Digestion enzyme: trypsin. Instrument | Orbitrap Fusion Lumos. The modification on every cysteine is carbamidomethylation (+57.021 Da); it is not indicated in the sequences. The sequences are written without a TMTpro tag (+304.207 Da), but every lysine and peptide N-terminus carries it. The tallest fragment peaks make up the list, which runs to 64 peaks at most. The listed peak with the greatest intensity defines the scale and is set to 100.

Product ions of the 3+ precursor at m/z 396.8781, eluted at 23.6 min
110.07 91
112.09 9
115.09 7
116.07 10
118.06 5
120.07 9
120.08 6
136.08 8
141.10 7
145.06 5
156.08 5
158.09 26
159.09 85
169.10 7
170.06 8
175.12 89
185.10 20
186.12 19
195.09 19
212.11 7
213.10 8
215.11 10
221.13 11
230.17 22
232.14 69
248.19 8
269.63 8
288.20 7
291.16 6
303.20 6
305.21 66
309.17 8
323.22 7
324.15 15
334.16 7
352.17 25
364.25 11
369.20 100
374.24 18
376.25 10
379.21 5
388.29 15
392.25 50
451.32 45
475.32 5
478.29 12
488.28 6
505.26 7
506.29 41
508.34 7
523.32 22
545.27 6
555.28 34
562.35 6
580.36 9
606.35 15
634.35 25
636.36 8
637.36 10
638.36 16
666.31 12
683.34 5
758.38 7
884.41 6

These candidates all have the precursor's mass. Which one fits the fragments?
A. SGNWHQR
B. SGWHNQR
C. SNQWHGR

Choice C (SNQWHGR).

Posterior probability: 0.99
Peak annotations:
- 110.07: imm H
- 112.09: imm R-NH3
- 158.09: y1-NH3
- 159.09: imm W
- 175.12: y1
- 185.10: y3^2
- 195.09: internal-HG
- 215.11: y2-NH3
- 232.14: y2
- 269.63: y4-NH3^2
- 305.21: tag ion
- 324.15: internal-WH
- 352.17: y3-NH3
- 364.25: a1
- 369.20: y3
- 392.25: b1
- 478.29: a2
- 488.28: b2-H2O
- 506.29: b2
- 555.28: y4
- 606.35: a3
- 634.35: b3
- 666.31: y5-NH3
- 683.34: y5